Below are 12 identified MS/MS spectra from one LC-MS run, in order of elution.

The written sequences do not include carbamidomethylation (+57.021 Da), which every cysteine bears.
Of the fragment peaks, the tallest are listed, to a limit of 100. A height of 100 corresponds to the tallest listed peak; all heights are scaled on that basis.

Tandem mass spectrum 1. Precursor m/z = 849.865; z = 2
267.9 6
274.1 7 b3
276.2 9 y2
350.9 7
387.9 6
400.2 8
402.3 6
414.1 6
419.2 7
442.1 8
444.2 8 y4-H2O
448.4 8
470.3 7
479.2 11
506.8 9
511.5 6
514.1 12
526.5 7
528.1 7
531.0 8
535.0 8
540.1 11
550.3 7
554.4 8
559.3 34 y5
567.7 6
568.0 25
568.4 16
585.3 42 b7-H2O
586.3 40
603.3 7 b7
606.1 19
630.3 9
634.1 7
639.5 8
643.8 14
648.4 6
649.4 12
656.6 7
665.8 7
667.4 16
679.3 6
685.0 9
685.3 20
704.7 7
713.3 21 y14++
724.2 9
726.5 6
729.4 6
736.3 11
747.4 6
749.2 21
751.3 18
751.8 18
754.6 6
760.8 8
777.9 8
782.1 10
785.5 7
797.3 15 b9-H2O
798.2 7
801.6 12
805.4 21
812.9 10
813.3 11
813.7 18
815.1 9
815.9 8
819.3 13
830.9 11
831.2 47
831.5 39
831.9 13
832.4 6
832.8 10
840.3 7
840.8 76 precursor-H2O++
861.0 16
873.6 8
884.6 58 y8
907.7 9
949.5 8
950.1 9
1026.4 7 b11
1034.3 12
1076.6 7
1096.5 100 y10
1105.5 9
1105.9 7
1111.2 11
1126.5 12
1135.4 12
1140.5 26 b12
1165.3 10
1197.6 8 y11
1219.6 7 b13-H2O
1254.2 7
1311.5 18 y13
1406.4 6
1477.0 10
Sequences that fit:
1. DGTNGGTPDPNNPDATR, probability 99%

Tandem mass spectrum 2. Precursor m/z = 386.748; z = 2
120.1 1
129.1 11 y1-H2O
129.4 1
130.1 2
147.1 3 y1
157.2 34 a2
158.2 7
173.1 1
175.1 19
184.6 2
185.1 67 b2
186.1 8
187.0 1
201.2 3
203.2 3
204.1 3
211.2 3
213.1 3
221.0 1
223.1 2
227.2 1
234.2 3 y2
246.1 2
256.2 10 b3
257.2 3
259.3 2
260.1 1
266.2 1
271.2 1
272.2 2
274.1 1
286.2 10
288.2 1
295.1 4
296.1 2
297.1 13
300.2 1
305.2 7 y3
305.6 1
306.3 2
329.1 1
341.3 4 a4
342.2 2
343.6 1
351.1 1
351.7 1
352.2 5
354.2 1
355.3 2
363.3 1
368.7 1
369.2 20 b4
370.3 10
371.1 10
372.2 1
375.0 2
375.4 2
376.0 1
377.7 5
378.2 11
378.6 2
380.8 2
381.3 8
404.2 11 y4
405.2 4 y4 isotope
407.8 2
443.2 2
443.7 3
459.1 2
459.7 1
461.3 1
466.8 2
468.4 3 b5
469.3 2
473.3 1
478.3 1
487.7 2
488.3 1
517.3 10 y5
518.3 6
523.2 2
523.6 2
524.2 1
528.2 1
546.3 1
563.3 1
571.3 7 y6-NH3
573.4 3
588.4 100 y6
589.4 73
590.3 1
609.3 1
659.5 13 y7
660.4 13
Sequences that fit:
1. LAALVASK, probability 99%

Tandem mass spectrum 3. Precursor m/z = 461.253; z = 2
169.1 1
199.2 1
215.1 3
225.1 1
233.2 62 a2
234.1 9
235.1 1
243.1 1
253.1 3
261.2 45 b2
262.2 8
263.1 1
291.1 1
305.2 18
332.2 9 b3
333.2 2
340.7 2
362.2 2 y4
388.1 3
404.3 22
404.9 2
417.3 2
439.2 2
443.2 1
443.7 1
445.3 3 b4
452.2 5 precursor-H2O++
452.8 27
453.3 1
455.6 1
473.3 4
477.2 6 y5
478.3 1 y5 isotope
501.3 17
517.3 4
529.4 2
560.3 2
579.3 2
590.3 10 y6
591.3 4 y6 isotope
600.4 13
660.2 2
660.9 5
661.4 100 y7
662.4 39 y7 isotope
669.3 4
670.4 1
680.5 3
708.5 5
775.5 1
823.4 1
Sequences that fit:
1. FIALDASGK, probability 98%

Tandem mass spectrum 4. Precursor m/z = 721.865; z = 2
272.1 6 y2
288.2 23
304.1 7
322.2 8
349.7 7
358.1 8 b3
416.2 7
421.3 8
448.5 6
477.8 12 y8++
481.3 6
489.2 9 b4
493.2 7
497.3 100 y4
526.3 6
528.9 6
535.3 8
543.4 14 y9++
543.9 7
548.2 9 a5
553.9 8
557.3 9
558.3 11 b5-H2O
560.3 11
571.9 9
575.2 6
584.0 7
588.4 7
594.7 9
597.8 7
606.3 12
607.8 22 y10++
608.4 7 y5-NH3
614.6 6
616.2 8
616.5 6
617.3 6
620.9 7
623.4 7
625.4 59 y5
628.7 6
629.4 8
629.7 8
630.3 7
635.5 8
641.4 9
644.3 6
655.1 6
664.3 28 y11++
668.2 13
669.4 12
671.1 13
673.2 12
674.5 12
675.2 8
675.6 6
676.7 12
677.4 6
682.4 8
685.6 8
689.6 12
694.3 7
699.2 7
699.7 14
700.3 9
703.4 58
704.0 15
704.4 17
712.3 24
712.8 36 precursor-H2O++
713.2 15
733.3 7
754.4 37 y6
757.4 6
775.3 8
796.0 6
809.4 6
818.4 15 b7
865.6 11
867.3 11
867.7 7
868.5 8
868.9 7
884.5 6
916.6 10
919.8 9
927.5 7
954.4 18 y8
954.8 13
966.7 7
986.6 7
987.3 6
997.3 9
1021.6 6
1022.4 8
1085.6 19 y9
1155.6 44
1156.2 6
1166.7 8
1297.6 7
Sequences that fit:
1. DIEMSLEKPQPR, probability 99%

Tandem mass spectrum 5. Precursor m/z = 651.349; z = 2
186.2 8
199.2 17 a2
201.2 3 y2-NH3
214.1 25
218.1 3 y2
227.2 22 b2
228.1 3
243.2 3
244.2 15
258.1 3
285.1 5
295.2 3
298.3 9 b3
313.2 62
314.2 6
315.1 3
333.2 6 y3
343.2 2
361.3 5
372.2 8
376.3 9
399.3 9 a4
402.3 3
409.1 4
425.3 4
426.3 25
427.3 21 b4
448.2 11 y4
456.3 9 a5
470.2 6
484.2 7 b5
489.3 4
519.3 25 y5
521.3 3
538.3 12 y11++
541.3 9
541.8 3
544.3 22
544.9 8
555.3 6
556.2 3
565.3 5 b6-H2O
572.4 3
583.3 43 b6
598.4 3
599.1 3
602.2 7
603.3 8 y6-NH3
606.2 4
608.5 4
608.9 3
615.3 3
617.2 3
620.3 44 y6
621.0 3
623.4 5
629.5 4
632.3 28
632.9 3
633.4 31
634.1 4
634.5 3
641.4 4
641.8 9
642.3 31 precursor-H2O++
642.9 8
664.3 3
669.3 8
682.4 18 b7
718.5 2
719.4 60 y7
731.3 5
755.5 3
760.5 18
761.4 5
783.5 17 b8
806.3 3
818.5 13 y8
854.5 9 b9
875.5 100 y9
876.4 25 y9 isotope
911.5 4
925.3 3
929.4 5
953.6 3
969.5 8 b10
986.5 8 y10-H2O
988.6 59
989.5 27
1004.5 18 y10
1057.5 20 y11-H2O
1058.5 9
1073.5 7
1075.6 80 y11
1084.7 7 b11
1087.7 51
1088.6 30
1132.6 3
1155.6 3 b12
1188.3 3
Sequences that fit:
1. LIAEGVVTADDAK, probability 99%

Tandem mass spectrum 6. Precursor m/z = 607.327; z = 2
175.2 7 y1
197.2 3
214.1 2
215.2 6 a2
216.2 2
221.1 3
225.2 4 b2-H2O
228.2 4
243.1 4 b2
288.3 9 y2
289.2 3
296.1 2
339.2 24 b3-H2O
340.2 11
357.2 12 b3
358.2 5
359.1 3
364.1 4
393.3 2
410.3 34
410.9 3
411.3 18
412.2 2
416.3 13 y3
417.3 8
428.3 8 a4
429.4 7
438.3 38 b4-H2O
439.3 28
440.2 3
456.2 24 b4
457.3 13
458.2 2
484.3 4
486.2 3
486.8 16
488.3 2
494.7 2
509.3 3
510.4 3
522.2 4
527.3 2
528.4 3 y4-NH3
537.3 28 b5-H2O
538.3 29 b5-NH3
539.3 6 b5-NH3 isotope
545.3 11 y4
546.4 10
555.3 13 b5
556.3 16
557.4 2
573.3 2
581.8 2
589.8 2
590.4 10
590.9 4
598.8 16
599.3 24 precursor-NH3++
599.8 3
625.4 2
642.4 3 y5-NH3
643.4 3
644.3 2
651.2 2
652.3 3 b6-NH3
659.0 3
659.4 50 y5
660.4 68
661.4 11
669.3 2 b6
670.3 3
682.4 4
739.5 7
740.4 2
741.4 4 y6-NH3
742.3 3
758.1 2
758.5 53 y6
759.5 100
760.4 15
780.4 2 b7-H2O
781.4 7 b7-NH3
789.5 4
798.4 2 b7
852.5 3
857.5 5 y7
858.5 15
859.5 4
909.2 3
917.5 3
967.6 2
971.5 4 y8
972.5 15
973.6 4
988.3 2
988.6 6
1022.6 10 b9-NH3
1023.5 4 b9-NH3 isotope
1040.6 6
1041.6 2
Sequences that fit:
1. ELNVVNEQIR, probability 99%

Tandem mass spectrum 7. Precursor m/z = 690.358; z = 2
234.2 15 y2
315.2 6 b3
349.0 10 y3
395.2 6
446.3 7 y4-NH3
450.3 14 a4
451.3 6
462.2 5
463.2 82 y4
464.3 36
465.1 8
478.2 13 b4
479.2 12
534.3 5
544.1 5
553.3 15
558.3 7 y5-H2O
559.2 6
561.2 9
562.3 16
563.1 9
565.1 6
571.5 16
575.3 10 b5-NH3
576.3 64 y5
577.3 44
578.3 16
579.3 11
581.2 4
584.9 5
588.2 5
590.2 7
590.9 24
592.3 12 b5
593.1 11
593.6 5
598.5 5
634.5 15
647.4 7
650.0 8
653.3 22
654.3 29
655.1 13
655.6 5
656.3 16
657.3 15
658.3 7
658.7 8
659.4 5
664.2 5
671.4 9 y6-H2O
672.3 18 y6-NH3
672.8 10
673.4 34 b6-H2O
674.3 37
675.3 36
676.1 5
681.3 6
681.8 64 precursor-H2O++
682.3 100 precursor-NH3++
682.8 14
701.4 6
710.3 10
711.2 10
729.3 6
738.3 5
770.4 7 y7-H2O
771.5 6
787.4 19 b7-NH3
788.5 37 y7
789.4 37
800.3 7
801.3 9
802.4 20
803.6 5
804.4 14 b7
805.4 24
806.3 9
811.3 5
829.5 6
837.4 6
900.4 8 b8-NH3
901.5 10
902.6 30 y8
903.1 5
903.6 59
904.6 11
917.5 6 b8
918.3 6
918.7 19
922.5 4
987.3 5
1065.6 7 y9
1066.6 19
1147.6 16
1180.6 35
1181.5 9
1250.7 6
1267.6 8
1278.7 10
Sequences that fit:
1. ISNYNVIINDSK, probability 99%

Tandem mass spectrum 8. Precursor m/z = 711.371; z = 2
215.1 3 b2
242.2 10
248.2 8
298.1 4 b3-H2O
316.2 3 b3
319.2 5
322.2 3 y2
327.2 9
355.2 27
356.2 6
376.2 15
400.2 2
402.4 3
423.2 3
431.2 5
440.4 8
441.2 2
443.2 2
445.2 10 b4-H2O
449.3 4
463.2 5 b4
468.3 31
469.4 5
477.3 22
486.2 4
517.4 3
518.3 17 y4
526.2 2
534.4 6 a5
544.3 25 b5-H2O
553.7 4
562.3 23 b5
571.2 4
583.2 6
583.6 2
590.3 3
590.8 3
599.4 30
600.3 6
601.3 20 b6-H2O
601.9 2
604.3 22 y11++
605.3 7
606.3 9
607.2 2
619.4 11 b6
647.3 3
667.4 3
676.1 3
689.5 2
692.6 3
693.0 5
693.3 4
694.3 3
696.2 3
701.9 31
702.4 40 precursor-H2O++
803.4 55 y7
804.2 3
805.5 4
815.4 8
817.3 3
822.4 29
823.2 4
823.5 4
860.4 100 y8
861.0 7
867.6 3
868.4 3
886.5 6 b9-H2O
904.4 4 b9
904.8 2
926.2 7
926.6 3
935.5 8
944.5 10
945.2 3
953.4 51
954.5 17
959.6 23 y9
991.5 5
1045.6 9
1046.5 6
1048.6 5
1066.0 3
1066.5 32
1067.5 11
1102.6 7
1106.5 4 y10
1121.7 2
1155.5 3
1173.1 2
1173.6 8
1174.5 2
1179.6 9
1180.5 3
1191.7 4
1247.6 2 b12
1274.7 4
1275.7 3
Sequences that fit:
1. TITFVGPTSPVM[Oxidation]R, probability 99%

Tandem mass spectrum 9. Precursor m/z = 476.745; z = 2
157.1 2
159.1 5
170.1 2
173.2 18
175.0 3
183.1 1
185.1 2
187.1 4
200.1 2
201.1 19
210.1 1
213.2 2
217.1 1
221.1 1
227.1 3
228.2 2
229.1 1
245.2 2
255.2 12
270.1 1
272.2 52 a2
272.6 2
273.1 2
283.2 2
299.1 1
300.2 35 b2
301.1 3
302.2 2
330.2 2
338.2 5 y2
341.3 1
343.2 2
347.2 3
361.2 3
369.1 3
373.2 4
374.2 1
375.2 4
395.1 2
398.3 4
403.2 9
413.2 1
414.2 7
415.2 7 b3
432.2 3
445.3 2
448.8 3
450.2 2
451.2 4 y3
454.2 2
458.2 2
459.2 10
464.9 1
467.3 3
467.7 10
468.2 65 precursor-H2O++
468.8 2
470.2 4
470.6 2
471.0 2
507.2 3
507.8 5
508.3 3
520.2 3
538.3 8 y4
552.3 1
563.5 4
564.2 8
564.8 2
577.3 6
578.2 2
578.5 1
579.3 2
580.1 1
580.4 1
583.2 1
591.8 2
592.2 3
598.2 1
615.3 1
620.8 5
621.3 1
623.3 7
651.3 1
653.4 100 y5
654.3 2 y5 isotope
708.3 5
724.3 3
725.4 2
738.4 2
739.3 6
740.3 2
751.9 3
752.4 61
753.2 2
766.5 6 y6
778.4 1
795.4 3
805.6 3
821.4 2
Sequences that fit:
1. WIDSLYR, probability 99%

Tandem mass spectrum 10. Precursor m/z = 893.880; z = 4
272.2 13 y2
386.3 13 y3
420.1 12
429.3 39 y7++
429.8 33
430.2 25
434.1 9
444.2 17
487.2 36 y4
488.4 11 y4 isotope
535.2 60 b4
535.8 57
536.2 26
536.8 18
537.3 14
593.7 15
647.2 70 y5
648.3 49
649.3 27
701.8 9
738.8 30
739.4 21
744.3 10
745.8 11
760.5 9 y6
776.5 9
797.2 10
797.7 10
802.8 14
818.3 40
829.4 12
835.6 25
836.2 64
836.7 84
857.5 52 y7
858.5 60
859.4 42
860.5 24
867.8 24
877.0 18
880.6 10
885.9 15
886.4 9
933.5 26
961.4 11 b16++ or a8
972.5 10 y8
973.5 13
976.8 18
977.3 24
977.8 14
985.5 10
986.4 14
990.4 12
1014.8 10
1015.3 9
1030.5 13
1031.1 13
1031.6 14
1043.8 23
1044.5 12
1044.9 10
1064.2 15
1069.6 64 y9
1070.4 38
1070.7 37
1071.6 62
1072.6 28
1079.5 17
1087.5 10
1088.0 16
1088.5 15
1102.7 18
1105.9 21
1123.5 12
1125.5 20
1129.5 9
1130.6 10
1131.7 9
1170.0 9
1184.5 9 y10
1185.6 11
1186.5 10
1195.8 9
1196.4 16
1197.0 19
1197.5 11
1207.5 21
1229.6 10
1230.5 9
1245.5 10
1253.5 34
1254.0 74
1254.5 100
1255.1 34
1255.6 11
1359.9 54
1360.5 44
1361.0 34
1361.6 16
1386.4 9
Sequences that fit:
1. TCCIPGYHCAVKDPVYYSGCDPDPICTNPR, probability 90%

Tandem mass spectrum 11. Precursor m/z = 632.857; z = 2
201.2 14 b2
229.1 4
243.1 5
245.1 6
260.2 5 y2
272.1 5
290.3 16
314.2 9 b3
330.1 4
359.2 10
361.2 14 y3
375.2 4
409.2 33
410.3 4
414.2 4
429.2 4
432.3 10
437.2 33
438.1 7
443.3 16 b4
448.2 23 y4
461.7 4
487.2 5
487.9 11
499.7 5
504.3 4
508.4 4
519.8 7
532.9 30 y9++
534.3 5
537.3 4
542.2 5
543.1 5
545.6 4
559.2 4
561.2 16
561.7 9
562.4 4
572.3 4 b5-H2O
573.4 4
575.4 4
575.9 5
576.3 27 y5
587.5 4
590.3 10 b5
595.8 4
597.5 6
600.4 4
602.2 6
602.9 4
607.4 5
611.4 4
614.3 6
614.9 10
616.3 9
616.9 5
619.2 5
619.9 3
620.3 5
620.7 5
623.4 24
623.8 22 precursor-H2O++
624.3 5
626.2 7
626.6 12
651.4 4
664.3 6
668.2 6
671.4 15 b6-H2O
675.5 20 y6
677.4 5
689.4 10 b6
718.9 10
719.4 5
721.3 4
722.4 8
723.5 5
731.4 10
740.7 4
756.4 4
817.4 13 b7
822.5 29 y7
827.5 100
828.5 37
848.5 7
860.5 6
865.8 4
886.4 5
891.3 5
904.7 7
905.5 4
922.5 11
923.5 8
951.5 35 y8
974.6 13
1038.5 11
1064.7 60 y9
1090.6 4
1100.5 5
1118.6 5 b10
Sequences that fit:
1. TVIEFVQSTIK, probability 99%

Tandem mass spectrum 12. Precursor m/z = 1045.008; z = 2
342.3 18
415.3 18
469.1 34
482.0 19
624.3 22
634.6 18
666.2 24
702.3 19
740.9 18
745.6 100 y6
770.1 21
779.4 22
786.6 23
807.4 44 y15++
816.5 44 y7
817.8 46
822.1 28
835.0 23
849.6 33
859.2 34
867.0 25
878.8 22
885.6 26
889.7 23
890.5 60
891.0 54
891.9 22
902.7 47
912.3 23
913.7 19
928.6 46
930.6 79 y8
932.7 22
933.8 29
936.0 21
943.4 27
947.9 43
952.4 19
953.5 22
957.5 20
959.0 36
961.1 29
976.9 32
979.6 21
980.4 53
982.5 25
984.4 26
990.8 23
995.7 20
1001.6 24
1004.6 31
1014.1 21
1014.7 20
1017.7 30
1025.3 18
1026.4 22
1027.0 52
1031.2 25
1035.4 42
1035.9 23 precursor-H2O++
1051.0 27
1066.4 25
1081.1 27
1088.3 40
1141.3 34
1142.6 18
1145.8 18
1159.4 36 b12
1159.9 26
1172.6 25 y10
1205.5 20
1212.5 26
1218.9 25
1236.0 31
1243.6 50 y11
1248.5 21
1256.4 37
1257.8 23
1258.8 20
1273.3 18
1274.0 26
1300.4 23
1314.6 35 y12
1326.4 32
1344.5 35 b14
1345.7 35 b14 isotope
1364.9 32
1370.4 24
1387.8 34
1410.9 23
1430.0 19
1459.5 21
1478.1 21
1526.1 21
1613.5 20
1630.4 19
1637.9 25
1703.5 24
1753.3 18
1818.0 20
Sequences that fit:
1. ASDTTPSDAAELNAPNVLFR, probability 90%

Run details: The sample originates from Prymnesium parvum. Sample details: strain: 12B1; material: lyophilized cell pellet; extract: tryptic peptides (urea/SDS lysate). Enzyme used for proteolysis: trypsin. The spectra come from Orbitrap Fusion, and fragmentation was by CID. Fragment m/z values are accurate only to about 0.5.